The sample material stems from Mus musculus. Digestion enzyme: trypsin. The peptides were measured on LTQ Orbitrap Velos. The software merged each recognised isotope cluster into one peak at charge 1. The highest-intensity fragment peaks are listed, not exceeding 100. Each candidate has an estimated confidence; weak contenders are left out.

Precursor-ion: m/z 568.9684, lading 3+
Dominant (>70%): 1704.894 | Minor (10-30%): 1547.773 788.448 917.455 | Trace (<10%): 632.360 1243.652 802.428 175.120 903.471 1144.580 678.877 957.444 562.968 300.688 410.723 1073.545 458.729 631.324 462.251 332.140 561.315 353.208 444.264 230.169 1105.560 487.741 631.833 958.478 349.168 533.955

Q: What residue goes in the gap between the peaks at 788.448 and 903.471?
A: The residue matching the gap of 115.023 is aspartate (D), residue mass 115.027.

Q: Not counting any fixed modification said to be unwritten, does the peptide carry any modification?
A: Yes (a TMT 6/10/11-plex tag on the N-terminus and propionamide on C12).

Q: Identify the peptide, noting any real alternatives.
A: (tmt)-VDRSDDGVAVIC(pam)R
Assignment confidence: secure

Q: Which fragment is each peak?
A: 175.120 -> y1; 349.168 -> y2; 462.251 -> y3; 561.315 -> y4; 632.360 -> y5; 788.448 -> y7; 903.471 -> y8; 631.324 -> y11^2+; 444.264 -> b2; 300.688 -> b3^2+; 802.428 -> b5; 917.455 -> b6; 487.741 -> b7^2+; 1073.545 -> b8; 1144.580 -> b9; 1243.652 -> b10; 678.877 -> b11^2+; 332.140 -> y2-17; 957.444 -> b7-17; 562.968 -> p-18^3+; 1704.894 -> p; 230.169 -> cleaved tag

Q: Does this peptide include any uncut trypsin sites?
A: Missed cleavages: 1; C-terminal to R3.